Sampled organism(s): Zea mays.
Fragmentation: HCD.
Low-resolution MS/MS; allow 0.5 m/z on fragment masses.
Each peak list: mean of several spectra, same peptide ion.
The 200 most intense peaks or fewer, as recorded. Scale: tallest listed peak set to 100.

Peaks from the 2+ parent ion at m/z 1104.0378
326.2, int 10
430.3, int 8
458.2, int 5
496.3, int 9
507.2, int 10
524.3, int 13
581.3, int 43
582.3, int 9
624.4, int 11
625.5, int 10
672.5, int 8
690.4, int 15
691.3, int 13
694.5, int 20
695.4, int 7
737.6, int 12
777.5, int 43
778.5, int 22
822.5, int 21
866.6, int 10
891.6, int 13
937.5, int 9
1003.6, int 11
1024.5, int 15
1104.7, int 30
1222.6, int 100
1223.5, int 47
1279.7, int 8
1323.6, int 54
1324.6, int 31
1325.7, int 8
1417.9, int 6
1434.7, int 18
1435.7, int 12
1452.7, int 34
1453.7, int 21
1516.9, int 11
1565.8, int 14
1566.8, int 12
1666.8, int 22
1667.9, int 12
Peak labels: 581.3 (y5) | 694.5 (y6 +L) | 822.5 (y7 +Q) | 937.5 (y8 +D) | 1024.5 (y9 +S) | 1222.6 (y11 +PT) | 1323.6 (y12 +T) | 1452.7 (y13 +E) | 1565.8 (y14 +L) | 1666.8 (y15 +T) | 507.2 (y4-NH3) | 1434.7 (y13-H2O) | 624.4 (b6-H2O) | 737.6 (b7-H2O) | 866.6 (b8-H2O) | 524.3 (b5-NH3 or y4) | 582.3 (y5 isotope) | 695.4 (y6 isotope) | 1223.5 (y11 isotope) | 1324.6 (y12 isotope) | 1453.7 (y13 isotope) | 1566.8 (y14 isotope) | 1667.9 (y15 isotope)
Leading candidate: LVSQLTLETPTSDQLGC(cam)C(cam)GK
Certainty: 0.99
Modifications: carbamidomethylation on C17 and carbamidomethylation on C18
Elemental formula: C91H155N25O34S2
Calculated mass: 2206.0610 Da
Residues the ladder does not order: L1-L5, P10-T11, G16-K20